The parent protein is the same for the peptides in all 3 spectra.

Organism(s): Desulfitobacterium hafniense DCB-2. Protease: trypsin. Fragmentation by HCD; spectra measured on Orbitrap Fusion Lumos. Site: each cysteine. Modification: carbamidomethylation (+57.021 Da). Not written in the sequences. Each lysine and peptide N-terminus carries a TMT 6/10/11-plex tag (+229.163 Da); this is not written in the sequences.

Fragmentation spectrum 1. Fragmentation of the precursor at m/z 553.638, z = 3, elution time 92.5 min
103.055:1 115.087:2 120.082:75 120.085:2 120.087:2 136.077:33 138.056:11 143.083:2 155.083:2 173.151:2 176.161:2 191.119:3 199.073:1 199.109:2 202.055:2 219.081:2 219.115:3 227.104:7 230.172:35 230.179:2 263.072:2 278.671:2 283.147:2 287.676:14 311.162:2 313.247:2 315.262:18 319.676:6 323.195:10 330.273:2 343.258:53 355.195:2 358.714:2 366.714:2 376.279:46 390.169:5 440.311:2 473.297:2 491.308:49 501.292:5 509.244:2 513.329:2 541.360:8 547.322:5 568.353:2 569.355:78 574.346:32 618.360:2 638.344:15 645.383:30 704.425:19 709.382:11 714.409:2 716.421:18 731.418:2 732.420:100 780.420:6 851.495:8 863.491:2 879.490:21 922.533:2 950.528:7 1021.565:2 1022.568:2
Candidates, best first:
1. IPEYFAAM[Oxidation]DK - 99%
Annotated peaks: 115.087 [int(AA-CO)]; 120.082 [imm. F]; 136.077 [imm. Y]; 143.083 [int(AA)]; 191.119 [int(FA-CO)]; 199.109 [int(PE-CO)]; 219.081 [int(AM[Oxidation])]; 219.115 [int(FA)]; 227.104 [int(PE)]; 230.172 [cleaved tag]; 263.072 [int(M[Oxidation]D)]; 287.676 [y3-CH4SO 2+]; 311.162 [y3-NH3 2+]; 315.262 [a1]; 319.676 [y3 2+]; 323.195 [y4-CH4SO 2+]; 343.258 [b1]; 355.195 [y4 2+]; 376.279 [y1]; 390.169 [int(PEY)]; 440.311 [b2]; 473.297 [y2-H2O]; 491.308 [y2]; 541.360 [a3]; 569.355 [b3]; 574.346 [y3-CH4SO]; 638.344 [y3]; 645.383 [y4-CH4SO]; 704.425 [a4]; 709.382 [y4]; 714.409 [b4-H2O]; 716.421 [y5-CH4SO]; 732.420 [b4]; 780.420 [y5]; 851.495 [a5]; 863.491 [y6-CH4SO]; 879.490 [b5]; 922.533 [a6]; 950.528 [b6]; 1021.565 [b7]; 1022.568 [b7 13C]

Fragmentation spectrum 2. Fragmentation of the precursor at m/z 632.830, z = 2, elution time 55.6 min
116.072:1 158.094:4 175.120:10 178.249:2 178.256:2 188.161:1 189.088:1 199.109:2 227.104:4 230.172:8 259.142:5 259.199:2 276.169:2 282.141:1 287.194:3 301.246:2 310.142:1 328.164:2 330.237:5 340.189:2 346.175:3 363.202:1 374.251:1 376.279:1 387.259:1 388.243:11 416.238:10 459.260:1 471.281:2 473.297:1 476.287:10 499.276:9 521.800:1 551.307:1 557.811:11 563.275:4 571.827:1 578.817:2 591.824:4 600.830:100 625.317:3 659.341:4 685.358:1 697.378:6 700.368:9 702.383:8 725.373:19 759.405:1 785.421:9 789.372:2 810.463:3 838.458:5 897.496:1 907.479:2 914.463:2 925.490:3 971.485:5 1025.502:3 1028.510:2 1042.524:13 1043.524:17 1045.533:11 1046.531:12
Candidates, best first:
1. GEM[Oxidation]PELSTR - 99%
Annotated peaks: 158.094 [y1-NH3]; 175.120 [y1]; 230.172 [cleaved tag]; 259.142 [y2-NH3]; 259.199 [a1]; 276.169 [y2]; 287.194 [b1]; 340.189 [int(PEL)]; 346.175 [y3-NH3]; 363.202 [y3]; 388.243 [a2]; 416.238 [b2]; 459.260 [y4-NH3]; 476.287 [y4]; 499.276 [b3-CH4SO]; 563.275 [b3]; 600.830 [parent-CH4SO 2+]; 685.358 [y6-NH3]; 702.383 [y6]; 725.373 [b5-CH4SO]; 785.421 [y7-CH4SO]; 789.372 [b5]; 838.458 [b6-CH4SO]; 914.463 [y8-CH4SO]; 925.490 [b7-CH4SO]; 971.485 [b7-H2O]

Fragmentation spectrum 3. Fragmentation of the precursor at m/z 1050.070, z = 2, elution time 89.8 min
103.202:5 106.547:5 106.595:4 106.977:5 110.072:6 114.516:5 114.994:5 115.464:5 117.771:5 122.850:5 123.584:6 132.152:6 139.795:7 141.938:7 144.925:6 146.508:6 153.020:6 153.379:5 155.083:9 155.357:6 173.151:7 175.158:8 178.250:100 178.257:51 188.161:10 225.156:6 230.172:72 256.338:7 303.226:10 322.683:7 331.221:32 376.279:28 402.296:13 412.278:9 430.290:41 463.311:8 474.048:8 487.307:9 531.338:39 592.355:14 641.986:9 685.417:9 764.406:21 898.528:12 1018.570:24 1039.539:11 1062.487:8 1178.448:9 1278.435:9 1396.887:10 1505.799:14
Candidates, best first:
1. TVTPGVNVFTM[Oxidation]DESK - 99%
Annotated peaks: 230.172 [cleaved tag]; 303.226 [a1]; 331.221 [b1]; 376.279 [y1]; 402.296 [a2]; 412.278 [b2-H2O]; 430.290 [b2]; 463.311 [y2]; 531.338 [b3]; 592.355 [y3]; 685.417 [b5]; 898.528 [b7]

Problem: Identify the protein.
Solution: Meso-diaminopimelate D-dehydrogenase (Dhaf_0187, B8FZH2).

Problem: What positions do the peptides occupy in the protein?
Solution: TVTPGVNVFTMDESK (44-58), IPEYFAAMDK (100-109), GEMPELSTR (187-195).

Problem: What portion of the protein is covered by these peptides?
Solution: Coverage: 34 of 329 residues, 10%.